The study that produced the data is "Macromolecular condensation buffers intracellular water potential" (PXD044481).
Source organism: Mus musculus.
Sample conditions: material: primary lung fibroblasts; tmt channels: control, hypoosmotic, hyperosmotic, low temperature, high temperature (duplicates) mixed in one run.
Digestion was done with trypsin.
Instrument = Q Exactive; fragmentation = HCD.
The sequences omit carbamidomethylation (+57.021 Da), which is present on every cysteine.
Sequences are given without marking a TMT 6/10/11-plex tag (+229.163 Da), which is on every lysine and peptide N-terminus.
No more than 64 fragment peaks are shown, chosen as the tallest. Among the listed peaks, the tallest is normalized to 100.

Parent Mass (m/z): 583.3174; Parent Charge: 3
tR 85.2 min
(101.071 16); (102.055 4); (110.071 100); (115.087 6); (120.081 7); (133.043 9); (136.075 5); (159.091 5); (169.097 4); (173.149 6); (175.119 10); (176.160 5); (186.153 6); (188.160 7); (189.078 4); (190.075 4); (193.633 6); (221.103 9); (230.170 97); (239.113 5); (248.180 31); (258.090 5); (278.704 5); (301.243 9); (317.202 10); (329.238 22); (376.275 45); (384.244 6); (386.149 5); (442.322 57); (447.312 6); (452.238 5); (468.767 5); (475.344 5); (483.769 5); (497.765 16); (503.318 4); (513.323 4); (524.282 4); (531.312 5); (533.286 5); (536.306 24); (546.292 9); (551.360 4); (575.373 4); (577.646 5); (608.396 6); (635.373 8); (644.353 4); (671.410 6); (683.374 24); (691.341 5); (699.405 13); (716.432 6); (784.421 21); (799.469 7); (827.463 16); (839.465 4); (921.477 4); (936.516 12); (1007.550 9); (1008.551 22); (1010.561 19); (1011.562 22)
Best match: VLPCQHTFCK, confident, 99%
Modified residues: only the fixed ones | Elemental formula: C72[13C]8H128N18[15N]2O19S2 | Monoisotopic mass: 1746.9315 Da | Error: -0.7 ppm | Matched intensity: 63% | Backbone bonds with an ion: 8 of 9 | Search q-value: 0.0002 | Measured neutral mass: 1746.930 Da
Fragment matches:
376.275	y1
536.306	y2
683.374	y3
784.421	y4
921.477	y5
329.238	b1
442.322	b2
699.405	b4
827.463	b5
533.286	b7^2
452.238	y5-H2O^2
524.282	b7-H2O^2
301.243	a1
671.410	a4
799.469	a5
577.646	parent-NH3^3
221.103	int HT-H2O
239.113	int HT
258.090	int PC
386.149	int PCQ
101.071	immonium Q
110.071	immonium H
120.081	immonium F
133.043	immonium C(cam)
230.170	whole tag